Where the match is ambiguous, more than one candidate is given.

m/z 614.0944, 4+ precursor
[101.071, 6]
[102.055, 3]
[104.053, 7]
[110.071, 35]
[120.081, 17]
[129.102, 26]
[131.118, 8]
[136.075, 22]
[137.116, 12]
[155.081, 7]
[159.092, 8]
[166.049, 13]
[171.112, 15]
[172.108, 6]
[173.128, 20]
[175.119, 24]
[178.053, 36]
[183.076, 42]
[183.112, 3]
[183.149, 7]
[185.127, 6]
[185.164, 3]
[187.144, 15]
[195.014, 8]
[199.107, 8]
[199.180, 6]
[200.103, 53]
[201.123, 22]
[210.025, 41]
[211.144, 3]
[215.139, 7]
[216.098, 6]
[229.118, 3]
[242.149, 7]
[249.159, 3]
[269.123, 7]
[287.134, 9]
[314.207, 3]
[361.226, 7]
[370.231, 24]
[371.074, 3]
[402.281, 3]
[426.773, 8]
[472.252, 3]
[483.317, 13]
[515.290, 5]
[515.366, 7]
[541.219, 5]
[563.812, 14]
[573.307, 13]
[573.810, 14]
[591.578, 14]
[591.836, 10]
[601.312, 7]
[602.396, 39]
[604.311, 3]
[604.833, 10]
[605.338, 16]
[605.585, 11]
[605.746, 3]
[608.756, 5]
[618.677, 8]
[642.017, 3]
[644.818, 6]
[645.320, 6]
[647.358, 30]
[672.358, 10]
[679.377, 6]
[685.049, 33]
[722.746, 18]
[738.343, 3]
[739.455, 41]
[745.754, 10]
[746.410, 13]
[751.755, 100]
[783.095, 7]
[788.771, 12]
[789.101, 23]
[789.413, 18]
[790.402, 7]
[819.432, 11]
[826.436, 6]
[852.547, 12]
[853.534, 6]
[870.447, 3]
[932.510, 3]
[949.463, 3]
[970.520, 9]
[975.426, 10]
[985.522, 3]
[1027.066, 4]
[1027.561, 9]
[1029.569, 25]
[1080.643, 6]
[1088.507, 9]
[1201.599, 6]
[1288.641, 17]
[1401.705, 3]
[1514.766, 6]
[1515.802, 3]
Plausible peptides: {"AQSLLSTDREASIDILHSIVKR selected as M+1": "90%"}
Chemical formula: C105H182N32O35
Calculated monoisotopic mass: 2451.3445 Da
Matched intensity: 48%
Measured neutral mass: 2452.348 Da (M+1 peak)
Residues the ladder does not order: A1-Q2, S6-I13, V20-K21
Fragment annotation:
m/z 101.071: imm. Q
m/z 102.055: imm. E
m/z 110.071: imm. H
m/z 172.108: a2
m/z 173.128: SL-28 internal
m/z 175.119: y1
m/z 183.076: b2-17
m/z 183.112: SL-18 internal
m/z 200.103: b2
m/z 201.123: SL internal
m/z 216.098: QS internal
m/z 229.118: ID internal
m/z 269.123: b3-18
m/z 287.134: b3
m/z 314.207: SLL internal
m/z 361.226: y6-18^2
m/z 370.231: y6^2
m/z 402.281: y3
m/z 426.773: y7^2
m/z 483.317: y8^2
m/z 515.366: y4
m/z 602.396: y5
m/z 647.358: y17^3
m/z 685.049: y18^3
m/z 722.746: y19^3
m/z 739.455: y6
m/z 751.755: y20^3
m/z 852.547: y7
m/z 970.520: y17^2
m/z 1027.066: y18^2
m/z 1027.561: y18^2+i
m/z 1080.643: y9

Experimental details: Origin (species): Homo sapiens. Sample details: material: UPS1 protein standard spike-in; dose: 600 fmol UPS1; method: Q Exactive shotgun LC-MS/MS. Protein cleavage by trypsin. Ion dissociation was performed by HCD.